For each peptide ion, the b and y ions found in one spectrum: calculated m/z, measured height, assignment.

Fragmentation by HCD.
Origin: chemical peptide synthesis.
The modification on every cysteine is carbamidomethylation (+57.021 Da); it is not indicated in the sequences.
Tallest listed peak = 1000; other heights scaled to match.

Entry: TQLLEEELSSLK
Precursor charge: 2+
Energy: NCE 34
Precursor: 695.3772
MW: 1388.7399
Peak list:
147.113 51 y1
230.114 1000 b2
260.197 37 y2
343.198 283 b3
347.229 96 y3
434.261 178 y4
456.282 22 b4
547.345 110 y5
585.324 5 b5
676.388 87 y6
805.430 212 y7
843.409 5 b7
934.473 304 y8
1047.557 339 y9
1160.641 349 y10

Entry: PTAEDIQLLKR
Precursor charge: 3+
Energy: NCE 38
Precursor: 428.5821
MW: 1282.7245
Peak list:
175.119 1000 y1
199.108 304 b2
208.653 27 y3^2
265.195 37 y4^2
270.145 104 b3
303.214 370 y2
329.224 26 y5^2
385.766 57 y6^2
399.187 178 b4
416.298 645 y3
443.279 41 y7^2
507.801 75 y8^2
514.214 846 b5
529.382 971 y4
543.319 62 y9^2
627.298 74 b6
657.441 739 y5
770.525 304 y6
885.552 329 y7
1014.594 268 y8
1085.631 44 y9

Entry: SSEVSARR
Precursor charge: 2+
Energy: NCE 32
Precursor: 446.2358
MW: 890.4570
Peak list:
175.071 396 b2
175.119 1000 y1
245.148 100 y4^2
294.682 810 y5^2
304.114 425 b3
359.204 154 y6^2
402.720 445 y7^2
489.289 488 y4
588.358 164 y5
717.353 259 b7

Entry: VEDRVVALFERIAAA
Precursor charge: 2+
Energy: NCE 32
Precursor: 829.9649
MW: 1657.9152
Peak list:
161.092 33 y2
229.118 42 b2
344.145 25 b3
500.246 116 b4
501.314 91 y5
599.315 38 b5
630.357 26 y6
657.862 164 b11^2
658.396 586 y12^2
698.383 58 b6
714.404 32 b12^2
715.909 1000 y13^2
749.922 49 b13^2
769.420 51 b7
777.425 58 y7
780.431 36 y14^2
785.441 104 b14^2
882.504 114 b8
890.509 63 y8
961.547 145 y9
1029.573 73 b9
1060.615 131 y10
1158.615 62 b10
1159.683 137 y11

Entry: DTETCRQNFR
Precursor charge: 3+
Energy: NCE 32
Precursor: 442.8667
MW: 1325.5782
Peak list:
175.119 92 y1
217.082 83 b2
322.187 41 y2
346.124 5 b3
360.699 49 y5^2
436.230 51 y3
440.714 177 y6^2
491.238 731 y7^2
555.759 1000 y8^2
564.289 71 y4
606.283 103 y9^2
891.362 3 b7

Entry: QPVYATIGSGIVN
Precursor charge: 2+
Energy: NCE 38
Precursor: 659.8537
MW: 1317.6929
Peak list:
133.061 1000 y1
226.119 116 b2
232.129 413 y2
325.187 88 b3
559.287 70 b5
660.335 195 b6
773.419 47 b7
830.441 56 b8
974.494 140 b10

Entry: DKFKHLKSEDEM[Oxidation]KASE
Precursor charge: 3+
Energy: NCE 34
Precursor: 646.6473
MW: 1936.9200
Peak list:
148.060 683 y1
235.092 1000 y2
244.129 618 b2
306.130 113 y3
385.221 72 b6^2
391.198 526 b3
434.225 333 y4
449.269 553 b7^2
492.785 188 b8^2
519.293 237 b4
557.306 292 b9^2
581.260 148 y5
585.253 212 y10^2
614.820 336 b10^2
641.795 102 y11^2
656.352 146 b5
679.341 249 b11^2
710.325 564 y12^2
752.859 372 b12^2
769.436 465 b6
774.372 269 y13^2
816.906 222 b13^2
825.329 186 y7
847.906 339 y14^2
852.425 131 b14^2
895.941 55 b15^2
897.531 82 b7
954.372 93 y8
1041.404 275 y9
1169.499 92 y10
1282.583 32 y11

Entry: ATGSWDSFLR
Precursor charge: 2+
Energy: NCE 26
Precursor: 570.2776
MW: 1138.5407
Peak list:
173.092 600 b2
175.119 118 y1
230.114 15 b3
288.203 76 y2
317.146 185 b4
412.208 158 y6^2
435.271 89 y3
455.725 65 y7^2
484.235 109 y8^2
503.225 44 b5
522.303 311 y4
534.759 366 y9^2
618.252 36 b6
637.330 624 y5
705.284 6 b7
823.410 493 y6
852.352 6 b8
910.442 213 y7
965.436 7 b9
967.463 1000 y8
1068.511 31 y9

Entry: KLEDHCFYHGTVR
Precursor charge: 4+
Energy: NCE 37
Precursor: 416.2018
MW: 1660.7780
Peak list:
175.119 294 y1
188.121 7 y3^2
242.186 11 b2
274.187 98 y2
285.161 273 y5^2
312.161 38 b5^2
366.693 45 y6^2
371.229 7 b3
375.235 129 y3
392.176 22 b6^2
392.850 68 y9^3
431.193 15 y10^3
432.257 1000 y4
440.227 26 y7^2
465.711 11 b7^2
486.256 24 b4
511.902 12 y12^3
520.243 87 y8^2
569.315 417 y5
588.772 75 y9^2
623.315 44 b5
646.285 24 y10^2
710.807 14 y11^2
732.379 220 y6
783.345 17 b6
879.447 135 y7
930.414 8 b7
1039.478 148 y8

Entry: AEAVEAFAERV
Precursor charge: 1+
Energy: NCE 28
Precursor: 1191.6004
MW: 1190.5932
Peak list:
274.187 653 y2
500.235 156 b5
571.272 246 b6
692.373 906 y6
718.341 248 b7
789.378 185 b8
991.521 1000 y9
1074.521 346 b10

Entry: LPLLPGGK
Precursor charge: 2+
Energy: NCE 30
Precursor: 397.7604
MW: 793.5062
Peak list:
147.113 93 y1
204.134 33 y2
211.144 282 b2
261.156 34 y3
324.228 98 b3
341.218 1000 y7^2
358.208 688 y4
437.312 11 b4
471.293 283 y5
584.377 235 y6
681.429 203 y7